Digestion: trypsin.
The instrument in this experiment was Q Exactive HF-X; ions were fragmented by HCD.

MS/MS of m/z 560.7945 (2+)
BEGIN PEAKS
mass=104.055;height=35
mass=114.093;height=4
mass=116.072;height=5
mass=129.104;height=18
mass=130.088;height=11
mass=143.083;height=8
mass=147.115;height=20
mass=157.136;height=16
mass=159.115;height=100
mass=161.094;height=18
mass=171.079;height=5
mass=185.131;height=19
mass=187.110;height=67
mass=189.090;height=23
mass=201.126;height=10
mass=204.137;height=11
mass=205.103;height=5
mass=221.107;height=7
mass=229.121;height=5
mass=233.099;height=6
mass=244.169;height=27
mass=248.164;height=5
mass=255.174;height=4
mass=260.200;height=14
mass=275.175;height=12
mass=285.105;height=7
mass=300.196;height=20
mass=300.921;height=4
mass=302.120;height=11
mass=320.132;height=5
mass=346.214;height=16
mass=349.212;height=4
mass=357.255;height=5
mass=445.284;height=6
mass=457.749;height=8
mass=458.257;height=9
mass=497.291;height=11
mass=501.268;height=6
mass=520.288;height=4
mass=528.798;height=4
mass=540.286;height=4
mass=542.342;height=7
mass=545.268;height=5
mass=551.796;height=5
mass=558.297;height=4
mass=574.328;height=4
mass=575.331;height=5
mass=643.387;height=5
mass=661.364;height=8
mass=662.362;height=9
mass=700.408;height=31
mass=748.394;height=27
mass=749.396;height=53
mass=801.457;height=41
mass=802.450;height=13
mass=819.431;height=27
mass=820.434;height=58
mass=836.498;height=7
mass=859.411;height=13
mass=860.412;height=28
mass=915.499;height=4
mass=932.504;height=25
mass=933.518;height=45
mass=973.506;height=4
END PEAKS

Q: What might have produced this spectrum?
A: TSMTGTGQLPK
Confidence: 0.99

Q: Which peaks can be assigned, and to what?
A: 104.055 -> Imm-M, 129.104 -> y1-H2O, 130.088 -> y1-NH3, 147.115 -> y1, 161.094 -> a2, 171.079 -> b2-H2O, 189.090 -> b2, 244.169 -> y2, 302.120 -> b3-H2O, 320.132 -> b3, 357.255 -> y3, 457.749 -> y9-H2O²⁺, 501.268 -> y10-H2O²⁺, 542.342 -> y5, 643.387 -> y6, 700.408 -> y7, 801.457 -> y8, 859.411 -> b9-H2O, 932.504 -> y9
Probably mixed in: SVIASSEVAAGK, charge 2, m/z 559.81; its peaks: 187.110 -> b2, 204.137 -> y2, 275.175 -> y3, 300.196 -> b3, 346.214 -> y4, 445.284 -> y5, 574.328 -> y6, 661.364 -> y7, 748.394 -> y8, 819.431 -> y9